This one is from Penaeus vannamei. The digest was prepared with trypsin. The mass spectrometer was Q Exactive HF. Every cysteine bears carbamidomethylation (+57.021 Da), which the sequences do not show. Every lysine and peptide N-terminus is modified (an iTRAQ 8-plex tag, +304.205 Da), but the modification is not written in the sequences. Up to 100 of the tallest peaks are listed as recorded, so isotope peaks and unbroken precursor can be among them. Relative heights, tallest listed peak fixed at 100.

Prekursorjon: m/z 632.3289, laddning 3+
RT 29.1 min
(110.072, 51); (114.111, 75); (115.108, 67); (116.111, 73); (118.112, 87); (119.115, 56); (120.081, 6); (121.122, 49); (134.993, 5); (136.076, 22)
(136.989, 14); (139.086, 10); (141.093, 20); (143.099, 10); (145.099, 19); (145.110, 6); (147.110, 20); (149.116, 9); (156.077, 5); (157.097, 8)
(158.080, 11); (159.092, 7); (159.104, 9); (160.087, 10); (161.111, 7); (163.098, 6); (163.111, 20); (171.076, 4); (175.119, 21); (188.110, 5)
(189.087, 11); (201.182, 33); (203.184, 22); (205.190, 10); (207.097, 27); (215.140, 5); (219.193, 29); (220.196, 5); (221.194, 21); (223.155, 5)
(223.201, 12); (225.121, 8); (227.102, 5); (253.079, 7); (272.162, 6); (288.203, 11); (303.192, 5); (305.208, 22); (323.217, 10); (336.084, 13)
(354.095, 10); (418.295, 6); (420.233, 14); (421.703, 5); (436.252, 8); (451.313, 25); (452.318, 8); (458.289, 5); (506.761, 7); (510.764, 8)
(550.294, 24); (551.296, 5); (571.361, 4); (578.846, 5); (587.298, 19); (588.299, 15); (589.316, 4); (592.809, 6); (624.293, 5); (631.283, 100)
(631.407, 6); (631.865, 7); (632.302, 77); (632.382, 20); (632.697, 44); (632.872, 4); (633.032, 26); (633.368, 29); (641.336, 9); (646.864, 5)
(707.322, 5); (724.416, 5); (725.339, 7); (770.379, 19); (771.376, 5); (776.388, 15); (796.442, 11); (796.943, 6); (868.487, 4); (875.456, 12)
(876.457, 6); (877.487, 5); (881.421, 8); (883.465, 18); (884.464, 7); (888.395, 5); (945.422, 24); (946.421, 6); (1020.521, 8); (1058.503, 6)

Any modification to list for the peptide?
No, none to report.

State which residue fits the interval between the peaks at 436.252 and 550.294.
Delta = 114.042; match: asparagine (N) (residue mass 114.043).

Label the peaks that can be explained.
- 175.119: y1 +R
- 288.203: y2 +L
- 641.336: y5 +SHE
- 770.379: y6 +E
- 883.465: y7 +I
- 1020.521: y8 +H
- 510.764: y8++
- 436.252: b1 +M
- 550.294: b2 +N
- 776.388: b4 +PE
- 875.456: b5 +V
- 506.761: b6++ +H
- 110.072: Imm-H
- 114.111: reporter
- 115.108: reporter
- 116.111: reporter
- 118.112: reporter
- 119.115: reporter
- 121.122: reporter
- 551.296: b2 M+1
- 771.376: y6 M+1
- 876.457: b5 M+1
- 884.464: y7 M+1

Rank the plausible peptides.
MNPEVHIESHELR
Confidence in the match: 99%